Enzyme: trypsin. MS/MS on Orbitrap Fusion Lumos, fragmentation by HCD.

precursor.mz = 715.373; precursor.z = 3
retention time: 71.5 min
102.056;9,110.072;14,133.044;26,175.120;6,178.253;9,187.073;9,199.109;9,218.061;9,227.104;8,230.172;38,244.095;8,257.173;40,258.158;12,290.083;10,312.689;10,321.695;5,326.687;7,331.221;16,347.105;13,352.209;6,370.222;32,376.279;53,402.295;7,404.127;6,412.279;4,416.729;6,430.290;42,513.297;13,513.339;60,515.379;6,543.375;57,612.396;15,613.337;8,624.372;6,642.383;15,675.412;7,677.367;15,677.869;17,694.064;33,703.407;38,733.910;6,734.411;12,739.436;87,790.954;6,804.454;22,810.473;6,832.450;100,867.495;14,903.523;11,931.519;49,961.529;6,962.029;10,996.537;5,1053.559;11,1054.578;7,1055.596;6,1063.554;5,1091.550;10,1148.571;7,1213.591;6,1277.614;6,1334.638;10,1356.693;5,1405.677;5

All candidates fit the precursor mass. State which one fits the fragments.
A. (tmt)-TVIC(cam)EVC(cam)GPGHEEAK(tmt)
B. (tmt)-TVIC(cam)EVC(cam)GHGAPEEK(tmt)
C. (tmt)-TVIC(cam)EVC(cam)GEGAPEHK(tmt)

C

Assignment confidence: firm, 99%
What each peak is:
mz,ion
376.28,y1
513.34,y2
257.17,y2^2
642.38,y3
321.70,y3^2
739.44,y4
370.22,y4^2
810.47,y5
867.50,y6
996.54,y7
1053.56,y8
1213.59,y9
331.22,b1
430.29,b2
543.38,b3
703.41,b4
832.45,b5
931.52,b6
1091.55,b7
1148.57,b8
1277.61,b9
1334.64,b10
1405.68,b11
624.37,y3-H2O
312.69,y3-H2O^2
412.28,b2-H2O
402.30,a2
515.38,a3
675.41,a4
804.45,a5
903.52,a6
1063.55,a7
187.07,int. GE
199.11,int. PE-CO
218.06,int. C(cam)G
227.10,int. PE
244.10,int. GEG
290.08,int. C(cam)E
347.11,int. C(cam)GE
404.13,int. C(cam)GEG
102.06,immonium E
110.07,immonium H
133.04,immonium C(cam)
230.17,whole tag